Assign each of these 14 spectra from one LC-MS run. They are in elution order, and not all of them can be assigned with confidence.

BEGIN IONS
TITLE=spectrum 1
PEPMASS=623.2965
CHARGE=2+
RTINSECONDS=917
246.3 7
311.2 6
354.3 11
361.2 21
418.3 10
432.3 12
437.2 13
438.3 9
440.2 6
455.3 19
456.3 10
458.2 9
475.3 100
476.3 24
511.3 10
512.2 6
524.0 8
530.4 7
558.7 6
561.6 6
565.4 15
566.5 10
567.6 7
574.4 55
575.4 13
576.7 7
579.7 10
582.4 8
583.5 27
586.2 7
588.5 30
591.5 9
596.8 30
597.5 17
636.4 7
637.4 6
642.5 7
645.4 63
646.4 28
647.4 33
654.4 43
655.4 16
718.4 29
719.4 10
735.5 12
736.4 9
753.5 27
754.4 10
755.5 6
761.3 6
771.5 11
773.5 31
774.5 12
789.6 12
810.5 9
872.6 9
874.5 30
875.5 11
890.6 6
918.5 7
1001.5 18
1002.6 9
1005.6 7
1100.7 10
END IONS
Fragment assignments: y2 (361.2); b5-H2O (455.3); y3 (475.3); y3 M+1 (476.3); y9++ (530.4); y10++ (558.7); y4 (574.4); y4 M+1 (575.4); y5 (645.4); y5 M+1 (646.4); b7-H2O (654.4); b8-H2O (753.5); b8 (771.5); y6 (773.5); y6 M+1 (774.5); y7 (874.5); y7 M+1 (875.5)
Candidates, best first: {"EGGQTQAVNE(+57.02)R": 0.75}

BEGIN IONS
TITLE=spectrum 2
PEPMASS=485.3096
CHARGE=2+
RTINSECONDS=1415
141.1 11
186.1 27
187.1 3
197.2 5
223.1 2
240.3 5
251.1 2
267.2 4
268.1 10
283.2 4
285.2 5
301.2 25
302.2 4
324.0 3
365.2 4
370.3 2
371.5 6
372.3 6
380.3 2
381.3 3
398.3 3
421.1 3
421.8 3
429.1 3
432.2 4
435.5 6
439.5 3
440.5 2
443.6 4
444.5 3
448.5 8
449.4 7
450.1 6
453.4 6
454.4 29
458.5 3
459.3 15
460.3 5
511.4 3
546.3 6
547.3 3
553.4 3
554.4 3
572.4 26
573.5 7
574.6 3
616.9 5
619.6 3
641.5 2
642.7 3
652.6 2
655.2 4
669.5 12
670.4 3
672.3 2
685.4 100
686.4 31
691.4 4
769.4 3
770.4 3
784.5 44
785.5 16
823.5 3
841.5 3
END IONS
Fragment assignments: y2-H2O (186.1); b2-H2O (267.2); b2-NH3 (268.1); y3-H2O (283.2); b2 (285.2); y3 (301.2); a3 (370.3); y4 (372.3); b3-H2O (380.3); b3-NH3 (381.3); b3 (398.3); y5 (459.3); y5 M+1 (460.3); b4 (511.4); y6-H2O (554.4); y6 (572.4); y6 M+1 (573.5); a6 (641.5); b6 (669.5); b6 M+1 (670.4); y7 (685.4); y7 M+1 (686.4); y8 (784.5); y8 M+1 (785.5); b8 (823.5)
Candidates, best first: {"K(+57.02)VIISAPGK": 0.75}

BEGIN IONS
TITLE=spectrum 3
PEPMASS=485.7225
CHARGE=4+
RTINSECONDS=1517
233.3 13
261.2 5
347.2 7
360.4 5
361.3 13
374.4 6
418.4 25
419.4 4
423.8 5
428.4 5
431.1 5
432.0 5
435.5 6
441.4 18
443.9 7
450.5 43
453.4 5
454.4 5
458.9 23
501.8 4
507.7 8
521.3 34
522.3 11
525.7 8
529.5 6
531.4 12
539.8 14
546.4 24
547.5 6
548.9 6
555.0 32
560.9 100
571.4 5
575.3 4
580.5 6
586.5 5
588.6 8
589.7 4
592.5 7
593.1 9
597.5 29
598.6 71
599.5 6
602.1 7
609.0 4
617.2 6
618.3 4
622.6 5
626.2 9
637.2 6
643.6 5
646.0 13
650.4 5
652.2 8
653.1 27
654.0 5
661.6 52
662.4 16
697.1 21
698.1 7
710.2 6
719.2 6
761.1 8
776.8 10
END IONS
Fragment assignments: a2 (233.3); y2 or a3 (361.3); y3 (521.3); y3 M+1 (522.3); y7++ (539.8); y12+++ (560.9); y8++ (597.5); y13+++ (598.6); b10++ (646.0); y4 (650.4); y9++ (661.6); y11++ (776.8)
Candidates, best first: {"FIKDNEDKQD(+57.02)EC(+57.02)WR": 0.45, "FIKDNEDK(+57.02)QDEC(+57.02)WR": 0.10, "FIKDNEDKQDE(+57.02)C(+57.02)WR": 0.10, "FIKDNED(+57.02)KQDEC(+57.02)WR": 0.05}
The fragments leave the site open.

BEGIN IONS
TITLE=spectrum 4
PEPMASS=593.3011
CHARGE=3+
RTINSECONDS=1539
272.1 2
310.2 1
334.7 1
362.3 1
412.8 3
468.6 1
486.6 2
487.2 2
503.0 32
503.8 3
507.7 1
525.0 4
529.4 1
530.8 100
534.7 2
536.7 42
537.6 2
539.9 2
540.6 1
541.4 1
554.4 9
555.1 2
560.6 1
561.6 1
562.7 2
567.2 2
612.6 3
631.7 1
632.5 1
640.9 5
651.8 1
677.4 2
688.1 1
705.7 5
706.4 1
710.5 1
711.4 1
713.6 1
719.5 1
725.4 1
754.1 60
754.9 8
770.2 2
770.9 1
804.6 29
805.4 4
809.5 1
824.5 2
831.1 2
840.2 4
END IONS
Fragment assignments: no ion series assigned
Candidates, best first: unidentified

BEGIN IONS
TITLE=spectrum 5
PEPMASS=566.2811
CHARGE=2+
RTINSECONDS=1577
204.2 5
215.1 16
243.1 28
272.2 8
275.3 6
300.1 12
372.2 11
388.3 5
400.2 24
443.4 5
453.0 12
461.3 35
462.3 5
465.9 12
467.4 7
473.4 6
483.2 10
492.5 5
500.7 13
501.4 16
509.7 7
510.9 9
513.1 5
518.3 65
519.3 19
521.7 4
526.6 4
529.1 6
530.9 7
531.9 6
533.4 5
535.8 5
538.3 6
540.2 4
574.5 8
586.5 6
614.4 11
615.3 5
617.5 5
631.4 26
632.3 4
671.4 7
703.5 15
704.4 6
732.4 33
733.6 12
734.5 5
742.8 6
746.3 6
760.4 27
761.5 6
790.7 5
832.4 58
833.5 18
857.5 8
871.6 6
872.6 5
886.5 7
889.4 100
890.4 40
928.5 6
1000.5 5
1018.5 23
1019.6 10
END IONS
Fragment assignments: no ion series assigned
Candidates, best first: no peptide assigned

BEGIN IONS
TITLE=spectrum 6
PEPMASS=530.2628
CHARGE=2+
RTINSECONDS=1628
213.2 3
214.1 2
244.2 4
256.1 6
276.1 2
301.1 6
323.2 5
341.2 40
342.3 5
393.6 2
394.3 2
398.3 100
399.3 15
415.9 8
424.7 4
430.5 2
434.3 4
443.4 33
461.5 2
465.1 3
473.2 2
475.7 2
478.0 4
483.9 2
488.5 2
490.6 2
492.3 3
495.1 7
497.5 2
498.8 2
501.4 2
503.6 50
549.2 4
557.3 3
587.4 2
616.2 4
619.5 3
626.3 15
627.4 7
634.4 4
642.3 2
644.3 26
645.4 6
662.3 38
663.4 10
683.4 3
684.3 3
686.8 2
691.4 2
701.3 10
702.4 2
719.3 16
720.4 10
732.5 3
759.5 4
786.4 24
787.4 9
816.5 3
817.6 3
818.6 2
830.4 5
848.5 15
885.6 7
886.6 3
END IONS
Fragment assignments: y2 (244.2); b3-H2O (256.1); y3 (341.2); y7++ (443.4); y5 (626.3); y5 M+1 (627.4); b6-H2O (701.3); b6-H2O M+1 (702.4); b6 (719.3); y6 (786.4); y6 M+1 (787.4); b7 (816.5)
Candidates, best first: {"SSVC(+57.02)D(+57.02)IPPK": 0.70}

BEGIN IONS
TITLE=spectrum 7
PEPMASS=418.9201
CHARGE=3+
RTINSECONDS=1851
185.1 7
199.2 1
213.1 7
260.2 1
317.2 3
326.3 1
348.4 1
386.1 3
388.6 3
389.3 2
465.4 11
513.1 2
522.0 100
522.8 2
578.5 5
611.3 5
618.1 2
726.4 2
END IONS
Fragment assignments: a2 (185.1); b2 (213.1); y2 (260.2); b3 (326.3); y9++ (465.4); y10++ (522.0); y11++ (578.5)
Candidates, best first: {"VIISAPGKGD(+57.02)LK": 0.30, "VIISAPGK(+57.02)GDLK": 0.10}
The fragments leave the site open.

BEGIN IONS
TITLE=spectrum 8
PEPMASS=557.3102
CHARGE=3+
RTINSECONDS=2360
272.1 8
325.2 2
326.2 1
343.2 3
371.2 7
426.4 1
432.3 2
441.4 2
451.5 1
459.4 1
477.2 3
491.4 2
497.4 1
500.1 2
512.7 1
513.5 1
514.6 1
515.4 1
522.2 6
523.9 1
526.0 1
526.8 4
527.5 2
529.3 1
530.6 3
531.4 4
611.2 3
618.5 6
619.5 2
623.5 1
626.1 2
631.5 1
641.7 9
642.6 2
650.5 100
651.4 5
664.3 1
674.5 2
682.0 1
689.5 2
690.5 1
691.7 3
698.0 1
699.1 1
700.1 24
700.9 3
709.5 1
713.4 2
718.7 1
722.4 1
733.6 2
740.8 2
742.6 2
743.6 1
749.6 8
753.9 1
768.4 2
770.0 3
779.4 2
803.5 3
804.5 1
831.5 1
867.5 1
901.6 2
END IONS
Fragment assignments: b3 (272.1); b4 (371.2); y4 (432.3); b10++ (526.8); y5 (531.4); y6 (618.5); y6 M+1 (619.5); y12-H2O++ or y12-NH3++ (641.7); y12++ (650.5); y7 (689.5); y7 M+1 (690.5); y13++ (700.1); y14++ (749.6); b7 (768.4); y8 (803.5); y8 M+1 (804.5)
Candidates, best first: {"GDVVPKD(+57.02)VNASVATIK": 0.60, "GDVVPK(+57.02)DVNASVATIK": 0.15}
The fragments leave the site open.

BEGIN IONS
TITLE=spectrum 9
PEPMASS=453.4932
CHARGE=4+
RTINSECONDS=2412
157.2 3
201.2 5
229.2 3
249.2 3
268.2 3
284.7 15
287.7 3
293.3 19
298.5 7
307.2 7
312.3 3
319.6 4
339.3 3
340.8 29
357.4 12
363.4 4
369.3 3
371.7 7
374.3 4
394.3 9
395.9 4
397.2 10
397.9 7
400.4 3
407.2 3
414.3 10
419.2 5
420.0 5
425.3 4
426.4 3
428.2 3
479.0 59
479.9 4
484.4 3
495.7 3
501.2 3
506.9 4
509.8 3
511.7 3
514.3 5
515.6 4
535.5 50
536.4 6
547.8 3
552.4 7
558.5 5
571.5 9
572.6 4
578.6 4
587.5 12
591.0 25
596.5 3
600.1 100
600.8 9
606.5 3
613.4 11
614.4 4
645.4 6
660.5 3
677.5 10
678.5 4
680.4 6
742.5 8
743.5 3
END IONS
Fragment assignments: y5++ (340.8); y8+++ (357.4); y2 (369.3); y6++ (397.2); y7++ (479.0); y3 (484.4); b5 (514.3); y8++ (535.5); y9-H2O++ (591.0); y9++ (600.1); b6 (613.4); b6 M+1 (614.4); y5 (680.4); b7 (742.5); b7 M+1 (743.5)
Candidates, best first: {"AKEQGVEIYLPVDH(+57.02)R": 0.35, "AKEQGVEIYLPVD(+57.02)HR": 0.35}
The fragments leave the site open.

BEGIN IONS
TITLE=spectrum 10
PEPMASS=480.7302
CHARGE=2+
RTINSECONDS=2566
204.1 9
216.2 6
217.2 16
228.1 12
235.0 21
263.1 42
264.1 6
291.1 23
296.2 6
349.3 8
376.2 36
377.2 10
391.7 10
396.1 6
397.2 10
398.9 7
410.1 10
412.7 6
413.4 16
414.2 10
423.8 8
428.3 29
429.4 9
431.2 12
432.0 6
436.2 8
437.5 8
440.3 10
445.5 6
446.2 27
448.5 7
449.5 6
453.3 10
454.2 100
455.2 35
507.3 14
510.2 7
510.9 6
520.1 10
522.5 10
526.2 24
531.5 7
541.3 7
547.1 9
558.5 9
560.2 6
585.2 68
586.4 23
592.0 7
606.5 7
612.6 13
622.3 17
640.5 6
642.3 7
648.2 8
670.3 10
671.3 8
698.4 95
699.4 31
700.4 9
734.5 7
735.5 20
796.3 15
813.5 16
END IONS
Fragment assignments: no ion series assigned
Candidates, best first: no confident match

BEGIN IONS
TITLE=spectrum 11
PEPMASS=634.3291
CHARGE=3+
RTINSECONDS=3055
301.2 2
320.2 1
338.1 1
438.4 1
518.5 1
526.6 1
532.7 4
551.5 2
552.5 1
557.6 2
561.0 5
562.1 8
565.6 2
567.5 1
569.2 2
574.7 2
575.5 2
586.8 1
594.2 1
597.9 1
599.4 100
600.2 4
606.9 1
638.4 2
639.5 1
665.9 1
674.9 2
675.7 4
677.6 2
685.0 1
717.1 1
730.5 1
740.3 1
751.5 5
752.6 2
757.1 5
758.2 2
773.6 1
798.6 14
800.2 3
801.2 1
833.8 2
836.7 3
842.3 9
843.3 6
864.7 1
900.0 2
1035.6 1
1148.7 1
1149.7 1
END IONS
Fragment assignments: y15+++ (562.1); y6 (638.4); y6 M+1 (639.5); y7 (751.5); y7 M+1 (752.6); y15++ (842.3)
Candidates, best first: {"TDGLYHAYN(+0.98)LLSLHPGK picked at isotope +1": 0.55, "TDGLYHAYNLLSLHPGK picked at isotope +2": 0.35}
A deamidated peptide is hard to tell from a heavier isotope of the unmodified one.

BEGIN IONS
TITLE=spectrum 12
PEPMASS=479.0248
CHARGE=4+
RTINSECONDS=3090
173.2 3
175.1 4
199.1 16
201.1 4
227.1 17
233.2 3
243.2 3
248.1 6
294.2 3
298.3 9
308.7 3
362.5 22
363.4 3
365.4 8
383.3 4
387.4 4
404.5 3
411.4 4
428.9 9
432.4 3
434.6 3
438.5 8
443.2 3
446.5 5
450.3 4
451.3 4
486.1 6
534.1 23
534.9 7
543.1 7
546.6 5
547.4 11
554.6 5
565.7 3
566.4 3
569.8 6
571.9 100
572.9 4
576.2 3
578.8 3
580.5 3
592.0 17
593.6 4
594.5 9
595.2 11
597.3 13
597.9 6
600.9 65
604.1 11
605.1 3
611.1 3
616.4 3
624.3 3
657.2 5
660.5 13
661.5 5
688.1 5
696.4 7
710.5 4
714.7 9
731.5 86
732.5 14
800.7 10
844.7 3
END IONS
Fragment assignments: b4 (428.9); b11+++ or y11+++ (438.5); b14+++ (547.4); y14+++ (571.9); b5 (600.9); b12++ (714.7); y13++ (800.7)
Candidates, best first: {"LSIDD(+57.02)LDIKDKNVLVR": 0.40, "LSID(+57.02)DLDIKDKNVLVR": 0.10, "LSIDDLDIKD(+57.02)KNVLVR": 0.10, "LSIDDLD(+57.02)IKDKNVLVR": 0.05}
The fragments leave the site open.

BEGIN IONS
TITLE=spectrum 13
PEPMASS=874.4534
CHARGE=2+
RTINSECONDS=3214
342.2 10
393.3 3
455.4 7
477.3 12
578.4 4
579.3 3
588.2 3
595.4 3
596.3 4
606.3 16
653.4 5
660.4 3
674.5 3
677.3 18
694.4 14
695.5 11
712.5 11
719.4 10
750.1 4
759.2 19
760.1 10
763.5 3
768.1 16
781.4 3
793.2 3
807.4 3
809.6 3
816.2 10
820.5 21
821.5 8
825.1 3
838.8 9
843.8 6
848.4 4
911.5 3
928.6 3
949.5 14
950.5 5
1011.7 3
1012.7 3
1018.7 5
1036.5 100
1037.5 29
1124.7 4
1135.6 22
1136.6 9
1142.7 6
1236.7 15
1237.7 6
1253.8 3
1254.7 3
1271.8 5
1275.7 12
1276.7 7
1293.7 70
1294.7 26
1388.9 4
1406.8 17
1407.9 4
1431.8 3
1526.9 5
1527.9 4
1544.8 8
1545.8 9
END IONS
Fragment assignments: no ion series assigned
Candidates, best first: no peptide assigned

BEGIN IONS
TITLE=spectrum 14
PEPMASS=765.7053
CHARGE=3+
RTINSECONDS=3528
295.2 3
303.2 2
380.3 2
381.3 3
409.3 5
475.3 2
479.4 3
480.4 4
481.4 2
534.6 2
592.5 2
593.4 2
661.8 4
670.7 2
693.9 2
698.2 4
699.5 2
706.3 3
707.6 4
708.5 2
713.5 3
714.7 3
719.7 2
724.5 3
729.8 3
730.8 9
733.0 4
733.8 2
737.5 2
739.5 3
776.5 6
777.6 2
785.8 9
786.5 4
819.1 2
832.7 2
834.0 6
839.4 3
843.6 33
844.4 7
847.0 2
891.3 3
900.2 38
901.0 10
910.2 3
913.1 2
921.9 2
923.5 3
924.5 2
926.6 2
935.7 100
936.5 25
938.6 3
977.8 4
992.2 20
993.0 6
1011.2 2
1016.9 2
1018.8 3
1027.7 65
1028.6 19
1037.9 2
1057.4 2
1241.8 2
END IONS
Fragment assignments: b3-H2O (295.2); y2 (303.2); b4-NH3 (409.3); y4 (475.3); b6-NH3 (593.4); y6 (776.5); y6 M+1 (777.6); y13++ (785.8); y14++ (843.6); y15++ (900.2); y7 (923.5); y7 M+1 (924.5); y16++ (935.7); y17++ (992.2); y18++ (1027.7)
Candidates, best first: {"QIAIALDC(+57.02)ASSELFD(+57.02)EGDRK": 0.30, "QIAIALDC(+57.02)ASSELFDEGD(+57.02)RK": 0.20, "QIAIALDC(+57.02)ASSELFDE(+57.02)GDRK": 0.20}
The fragments leave the site open.

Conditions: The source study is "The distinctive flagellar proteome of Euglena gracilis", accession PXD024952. Taxon: Euglena gracilis. Proteomic study of the flagella and pellicle of the photosynthetic protist Euglena gracilis. Isolated flagellar and pellicle fractions were each compared with whole cell lysate, three replicates each, to find proteins enriched in each fraction. Experimental condition: strain: Z1; medium: Hutner's medium; material: flagellar fraction. Digestion enzyme: trypsin. The fragmentation method was CID, and the measurements were made on LTQ Orbitrap Velos. The fragment scans are low resolution (about ±0.5 m/z).